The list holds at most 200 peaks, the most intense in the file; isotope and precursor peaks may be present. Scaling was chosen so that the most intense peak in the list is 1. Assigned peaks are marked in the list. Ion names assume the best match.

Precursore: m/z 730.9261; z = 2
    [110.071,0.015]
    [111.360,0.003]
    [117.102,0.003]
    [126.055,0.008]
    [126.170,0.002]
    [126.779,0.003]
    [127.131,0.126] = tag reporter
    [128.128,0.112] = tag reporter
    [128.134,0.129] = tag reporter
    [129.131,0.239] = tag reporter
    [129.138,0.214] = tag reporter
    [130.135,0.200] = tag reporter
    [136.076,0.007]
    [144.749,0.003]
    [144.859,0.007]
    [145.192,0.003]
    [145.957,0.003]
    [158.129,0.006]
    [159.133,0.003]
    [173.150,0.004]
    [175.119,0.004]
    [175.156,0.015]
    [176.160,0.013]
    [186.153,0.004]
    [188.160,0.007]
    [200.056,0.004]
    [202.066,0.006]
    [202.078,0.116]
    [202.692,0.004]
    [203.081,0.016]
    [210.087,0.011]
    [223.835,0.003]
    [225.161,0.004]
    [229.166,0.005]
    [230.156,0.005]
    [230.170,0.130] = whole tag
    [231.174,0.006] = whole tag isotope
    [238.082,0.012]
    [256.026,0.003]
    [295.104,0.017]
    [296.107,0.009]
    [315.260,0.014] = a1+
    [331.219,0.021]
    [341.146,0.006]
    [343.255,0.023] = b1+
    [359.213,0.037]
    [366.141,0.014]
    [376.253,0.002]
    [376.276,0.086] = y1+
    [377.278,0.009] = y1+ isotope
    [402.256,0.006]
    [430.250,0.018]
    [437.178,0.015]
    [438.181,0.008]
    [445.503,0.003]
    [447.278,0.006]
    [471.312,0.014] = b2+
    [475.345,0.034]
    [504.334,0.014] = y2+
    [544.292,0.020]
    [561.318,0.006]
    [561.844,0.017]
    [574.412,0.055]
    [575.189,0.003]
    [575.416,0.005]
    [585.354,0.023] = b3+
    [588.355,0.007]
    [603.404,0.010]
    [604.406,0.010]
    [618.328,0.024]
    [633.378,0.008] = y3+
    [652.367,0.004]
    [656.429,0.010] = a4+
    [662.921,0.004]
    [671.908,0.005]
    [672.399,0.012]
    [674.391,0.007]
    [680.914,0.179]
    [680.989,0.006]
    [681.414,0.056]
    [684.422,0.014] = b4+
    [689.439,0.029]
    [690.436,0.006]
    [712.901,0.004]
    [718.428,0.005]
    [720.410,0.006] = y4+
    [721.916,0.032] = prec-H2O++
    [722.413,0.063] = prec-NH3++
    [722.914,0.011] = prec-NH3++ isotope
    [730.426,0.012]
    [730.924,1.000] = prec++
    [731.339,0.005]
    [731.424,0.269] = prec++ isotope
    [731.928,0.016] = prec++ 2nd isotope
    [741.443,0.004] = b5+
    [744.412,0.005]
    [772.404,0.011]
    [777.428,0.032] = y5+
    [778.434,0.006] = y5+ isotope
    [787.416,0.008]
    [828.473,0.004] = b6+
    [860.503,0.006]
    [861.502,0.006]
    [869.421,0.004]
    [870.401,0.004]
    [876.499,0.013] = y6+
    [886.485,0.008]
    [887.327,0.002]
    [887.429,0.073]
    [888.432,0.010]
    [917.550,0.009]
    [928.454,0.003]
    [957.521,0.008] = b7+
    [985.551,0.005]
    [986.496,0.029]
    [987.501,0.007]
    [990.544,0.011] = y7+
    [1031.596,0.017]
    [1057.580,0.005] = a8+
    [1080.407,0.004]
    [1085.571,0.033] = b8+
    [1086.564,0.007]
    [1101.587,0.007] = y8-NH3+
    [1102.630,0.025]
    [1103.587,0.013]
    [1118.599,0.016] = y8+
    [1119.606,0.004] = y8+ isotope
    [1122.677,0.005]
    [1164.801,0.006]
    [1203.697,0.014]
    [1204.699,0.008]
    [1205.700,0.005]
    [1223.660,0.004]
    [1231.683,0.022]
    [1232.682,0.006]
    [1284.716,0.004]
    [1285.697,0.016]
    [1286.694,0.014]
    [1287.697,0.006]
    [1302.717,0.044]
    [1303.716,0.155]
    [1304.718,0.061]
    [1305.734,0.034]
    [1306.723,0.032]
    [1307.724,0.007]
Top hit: [+229.1629]-IQNVGSEQK[+229.1629], 99%
Precursor mass error: -1.6 ppm
Matched intensity: 63%
Cleavages seen: 8 of 8
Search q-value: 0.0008

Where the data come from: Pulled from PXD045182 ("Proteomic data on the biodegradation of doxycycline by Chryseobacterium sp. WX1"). This sample is of Chryseobacterium sp. P567 origin. Digestion protease: trypsin. Setup: Orbitrap Exploris 480, HCD.